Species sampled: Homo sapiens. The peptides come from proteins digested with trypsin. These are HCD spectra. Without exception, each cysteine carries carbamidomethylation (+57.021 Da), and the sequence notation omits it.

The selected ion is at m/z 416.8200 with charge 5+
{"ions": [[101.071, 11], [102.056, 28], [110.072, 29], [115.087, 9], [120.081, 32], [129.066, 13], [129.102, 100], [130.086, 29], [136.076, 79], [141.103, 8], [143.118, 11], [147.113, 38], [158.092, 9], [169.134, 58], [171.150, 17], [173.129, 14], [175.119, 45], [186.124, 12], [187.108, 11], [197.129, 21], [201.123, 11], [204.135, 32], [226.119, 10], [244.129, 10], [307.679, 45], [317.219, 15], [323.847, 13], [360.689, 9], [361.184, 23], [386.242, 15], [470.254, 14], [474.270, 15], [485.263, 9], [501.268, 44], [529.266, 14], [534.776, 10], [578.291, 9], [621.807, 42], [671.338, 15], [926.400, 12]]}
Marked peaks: y1 (147.113), y2 (204.135), y3 (317.219), y8++ (470.254), y9++ (534.776), y10++ (578.291), y11++ (621.807), b5 (529.266), b13++ (671.338), y1-H2O (129.102), y1-NH3 (130.086), y2-H2O (186.124), y2-NH3 (187.108), a2 (201.123), a5 (501.268), imm E (102.056), imm H (110.072)
Proposed peptide: LDKDGIPVSSEAERHELGK (confidence 99%)
Error: +1.9 ppm
Matched intensity: 48%
Protein: Endoplasmic reticulum-Golgi intermediate compartment protein 3 (ERGIC3, Q9Y282)
Protein positions: 108-126
Taxon: Homo sapiens